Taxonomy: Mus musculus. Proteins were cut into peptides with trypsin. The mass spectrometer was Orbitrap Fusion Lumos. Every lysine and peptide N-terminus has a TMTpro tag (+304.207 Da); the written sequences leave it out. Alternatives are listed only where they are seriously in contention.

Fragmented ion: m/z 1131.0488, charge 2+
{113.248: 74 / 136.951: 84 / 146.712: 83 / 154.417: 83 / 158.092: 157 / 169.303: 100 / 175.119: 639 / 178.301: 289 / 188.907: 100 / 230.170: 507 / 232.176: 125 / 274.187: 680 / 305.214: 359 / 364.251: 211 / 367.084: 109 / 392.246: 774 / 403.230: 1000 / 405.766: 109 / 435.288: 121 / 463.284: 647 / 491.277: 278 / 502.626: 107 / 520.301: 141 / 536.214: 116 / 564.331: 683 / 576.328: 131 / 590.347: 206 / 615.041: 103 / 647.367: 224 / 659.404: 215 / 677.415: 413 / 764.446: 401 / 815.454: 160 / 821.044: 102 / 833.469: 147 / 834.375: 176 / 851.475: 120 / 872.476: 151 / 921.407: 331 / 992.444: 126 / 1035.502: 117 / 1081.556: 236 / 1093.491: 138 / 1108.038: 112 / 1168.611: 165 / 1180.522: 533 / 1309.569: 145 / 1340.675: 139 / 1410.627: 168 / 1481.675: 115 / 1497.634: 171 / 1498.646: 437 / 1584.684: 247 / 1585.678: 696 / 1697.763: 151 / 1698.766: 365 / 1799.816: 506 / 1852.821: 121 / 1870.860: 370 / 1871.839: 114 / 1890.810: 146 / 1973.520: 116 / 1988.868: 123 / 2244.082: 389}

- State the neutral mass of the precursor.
  2260.083 Da = 2 × (m/z − 1.00728).

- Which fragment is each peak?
  175.119 is y1 +R, 274.187 is y2 +V, 403.230 is y3 +E, 834.375 is y7, 921.407 is y8 +S, 992.444 is y9 +A, 1093.491 is y10 +T, 1180.522 is y11 +S, 1309.569 is y12 +E, 1410.627 is y13 +T, 1497.634 is y14 +S, 1584.684 is y15 +S, 1697.763 is y16 +L, 392.246 is b1 +S, 463.284 is b2 +A, 564.331 is b3 +T, 677.415 is b4 +L, 764.446 is b5 +S, 851.475 is b6 +S, 1340.675 is b11, 158.092 is y1-NH3, 1852.821 is y18-NH3, 659.404 is b4-H2O, 833.469 is b6-H2O, 364.251 is a1, 435.288 is a2, 305.214 is cleaved tag

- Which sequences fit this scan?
  1) SATLSSTESTASGMQDEVR	secure, 99%

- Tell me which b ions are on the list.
  b1, b2, b3, b4, b5, b6 and b11.

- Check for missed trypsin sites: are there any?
  Zero.